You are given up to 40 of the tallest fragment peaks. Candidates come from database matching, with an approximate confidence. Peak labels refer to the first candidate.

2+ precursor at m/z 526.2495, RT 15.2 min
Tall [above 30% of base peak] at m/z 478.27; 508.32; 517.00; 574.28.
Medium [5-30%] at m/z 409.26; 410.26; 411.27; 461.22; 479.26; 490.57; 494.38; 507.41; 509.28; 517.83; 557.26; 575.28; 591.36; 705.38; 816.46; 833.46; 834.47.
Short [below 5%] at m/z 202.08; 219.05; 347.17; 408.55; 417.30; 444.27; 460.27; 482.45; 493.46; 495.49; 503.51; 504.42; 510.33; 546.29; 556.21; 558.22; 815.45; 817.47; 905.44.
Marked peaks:
478.27 y4
591.36 y5
705.38 y6
833.46 y7
417.30 y7++
490.57 y8++
219.05 b2
347.17 b3
574.28 b5
905.44 b8
460.27 y4-H2O
815.45 y7-H2O
816.46 y7-NH3
202.08 b2-NH3
444.27 b4-NH3
556.21 b5-H2O
557.26 b5-NH3
546.29 a5
517.00 precursor-H2O++
479.26 y4 M+1
558.22 b5-NH3 M+1
575.28 b5 M+1
817.47 y7-NH3 M+1
834.47 y7 M+1
Sequences that fit: {"AM[Oxidation]QNIPM[Oxidation]SK": "secure, 99%"}
Precursor mass error: +0.6 ppm | Share of listed intensity explained: 69% | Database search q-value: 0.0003 | Protein: Multifunctional fusion protein (rph, Q180F2) | Residues: 356-364 | Species: Clostridioides difficile | Neutral mass: 1050.484 Da

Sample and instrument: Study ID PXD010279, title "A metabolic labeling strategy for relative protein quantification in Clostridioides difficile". The biological material was derived from Clostridioides difficile 630. Enzyme used for proteolysis: trypsin. MS instrument: LTQ Orbitrap Velos | fragmentation: CID. Fragment masses are of low resolution, good to about 0.5 m/z.